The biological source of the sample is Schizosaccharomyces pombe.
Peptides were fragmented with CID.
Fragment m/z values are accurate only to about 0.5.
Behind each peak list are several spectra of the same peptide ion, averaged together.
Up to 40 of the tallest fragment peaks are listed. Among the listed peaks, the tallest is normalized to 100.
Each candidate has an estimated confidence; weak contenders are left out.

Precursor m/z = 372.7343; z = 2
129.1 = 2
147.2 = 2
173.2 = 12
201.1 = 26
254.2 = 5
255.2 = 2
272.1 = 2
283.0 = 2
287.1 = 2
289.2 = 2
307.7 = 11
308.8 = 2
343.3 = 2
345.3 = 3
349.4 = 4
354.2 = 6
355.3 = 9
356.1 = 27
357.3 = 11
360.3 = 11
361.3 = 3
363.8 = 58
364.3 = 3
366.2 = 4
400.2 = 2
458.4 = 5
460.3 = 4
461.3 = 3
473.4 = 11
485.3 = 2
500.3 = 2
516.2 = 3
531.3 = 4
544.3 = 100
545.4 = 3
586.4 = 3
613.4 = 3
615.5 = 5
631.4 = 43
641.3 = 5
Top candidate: ISAIAAAK (almost certain)
Mods: none
Elemental formula: C33H61N9O10
Share of listed intensity explained: 69%
Backbone bonds with an ion: 6 of 7
Protein match: Mitochondrial import inner membrane translocase subunit tim17 (tim17, P87130)
Taxon: Schizosaccharomyces pombe
Order not shown by the fragments: none
Peak identities: 544.3 = y6, 363.8 = prec-H2O++, 631.4 = y7, 201.1 = b2, 173.2 = a2, 473.4 = y5, 360.3 = y4, 254.2 = b3-H2O, 545.4 = y6 M+1, 613.4 = y7-H2O, 361.3 = y4 M+1, 129.1 = y1-H2O, 343.3 = y4-NH3, 147.2 = y1, 289.2 = y3